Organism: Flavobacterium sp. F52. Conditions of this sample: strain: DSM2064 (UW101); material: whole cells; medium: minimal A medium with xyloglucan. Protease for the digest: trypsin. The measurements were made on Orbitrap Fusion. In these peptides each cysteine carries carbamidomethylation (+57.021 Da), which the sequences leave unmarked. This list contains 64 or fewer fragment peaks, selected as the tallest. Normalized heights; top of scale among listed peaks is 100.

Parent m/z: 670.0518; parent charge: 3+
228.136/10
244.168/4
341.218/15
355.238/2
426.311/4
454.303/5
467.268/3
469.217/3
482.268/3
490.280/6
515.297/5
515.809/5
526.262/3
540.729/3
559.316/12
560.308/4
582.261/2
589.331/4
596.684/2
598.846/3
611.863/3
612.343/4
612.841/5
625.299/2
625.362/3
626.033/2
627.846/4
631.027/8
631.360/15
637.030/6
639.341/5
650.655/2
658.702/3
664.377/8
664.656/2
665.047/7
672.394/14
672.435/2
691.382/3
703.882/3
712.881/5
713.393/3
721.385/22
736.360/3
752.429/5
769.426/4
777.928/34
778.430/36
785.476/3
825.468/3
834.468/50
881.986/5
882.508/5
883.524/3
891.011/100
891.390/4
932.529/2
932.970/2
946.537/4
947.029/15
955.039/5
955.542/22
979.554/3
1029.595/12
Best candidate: VQLILTSHSPFLISDLPK
Conf.: firm
Other contenders: none
Molecular formula: C94H154N22O26; Error: -3.4 ppm; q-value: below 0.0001; Measured neutral mass: 2007.134 Da
Annotated peaks:
| m/z | ion |
|---|---|
| 228.136 | b2 |
| 244.168 | y2 |
| 341.218 | b3 |
| 454.303 | b4 |
| 469.217 | internal HSPF |
| 490.280 | b9²⁺ |
| 515.297 | y9²⁺ |
| 612.343 | b11²⁺ |
| 612.841 | b11²⁺ iso1 |
| 637.030 | y17³⁺ |
| 664.377 | p-NH3³⁺ |
| 672.394 | y6 |
| 712.881 | y13-NH3²⁺ |
| 721.385 | y13²⁺ |
| 769.426 | y14-NH3²⁺ |
| 777.928 | y14²⁺ |
| 778.430 | y14²⁺ iso1 |
| 785.476 | y7 |
| 825.468 | y15-H2O²⁺ |
| 834.468 | y15²⁺ |
| 882.508 | y16-NH3²⁺ |
| 891.011 | y16²⁺ |
| 932.529 | y8 |
| 946.537 | y17-NH3²⁺ |
| 955.039 | y17²⁺ |
| 979.554 | b9 |
| 1029.595 | y9 |